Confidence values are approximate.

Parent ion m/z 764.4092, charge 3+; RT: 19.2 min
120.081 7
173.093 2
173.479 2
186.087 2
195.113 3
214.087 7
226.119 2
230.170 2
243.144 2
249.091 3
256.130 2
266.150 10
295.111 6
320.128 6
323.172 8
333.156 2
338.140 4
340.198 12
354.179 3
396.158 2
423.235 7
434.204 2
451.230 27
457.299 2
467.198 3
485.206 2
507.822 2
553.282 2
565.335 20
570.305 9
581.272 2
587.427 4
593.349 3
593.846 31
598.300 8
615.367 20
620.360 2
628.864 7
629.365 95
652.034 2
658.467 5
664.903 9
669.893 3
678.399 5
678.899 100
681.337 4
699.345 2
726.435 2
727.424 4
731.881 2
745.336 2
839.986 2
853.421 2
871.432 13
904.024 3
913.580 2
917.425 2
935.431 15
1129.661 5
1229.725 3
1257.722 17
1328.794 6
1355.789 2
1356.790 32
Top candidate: (+229.16)-K(+229.16)APSATDGAVPPAGQFM(+15.99)TA
Confidence: high
Alternatives: none in contention
Bond coverage: 12 of 18
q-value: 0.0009
Species: Chlamydomonas reinhardtii
Peaks accounted for:
mz,ion
678.899,b10++
629.365,b9++
1356.790,b10+
593.846,b8++
451.230,int(PPAGQ)
565.335,b7++
1257.722,b9+
935.431,y9+
871.432,y9-CH4SO+
266.150,int(PPA)
598.300,int(PPAGQF)
323.172,int(PPAG)
120.081,immonium F
320.128,y3-H2O+
295.111,int(FM(+15.99))
1328.794,a10+
1129.661,b7+
658.467,b2+
338.140,y3+
727.424,b11++
587.427,b1+
1229.725,a9+
354.179,int(PAGQ)
467.198,y4-H2O+
249.091,int(M(+15.99)T)
195.113,int(PP)
669.893,b10-H2O++
620.360,b9-H2O++
917.425,y9-H2O+
507.822,b6++
256.130,int(APS)
396.158,int(FM(+15.99)T)
457.299,b5++
173.093,y2-H2O+
186.087,int(GQ)
333.156,int(GQF)
485.206,y4+
230.170,intact tag
226.119,int(PAG)
913.580,b5+
839.986,b14++

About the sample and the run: Taxon: Chlamydomonas reinhardtii. The study examines extracellular vesicles released by the green microalga Chlamydomonas reinhardtii at different growth stages and under nitrogen depletion. EV proteomes were compared across logarithmic growth, nitrogen depletion and plateau (stationary) stage cultures, each in triplicate. Sample conditions: material: extracellular vesicles from culture medium. Digestion of the proteins employed trypsin. Instrument used: Orbitrap Fusion. Fragmentation used: HCD.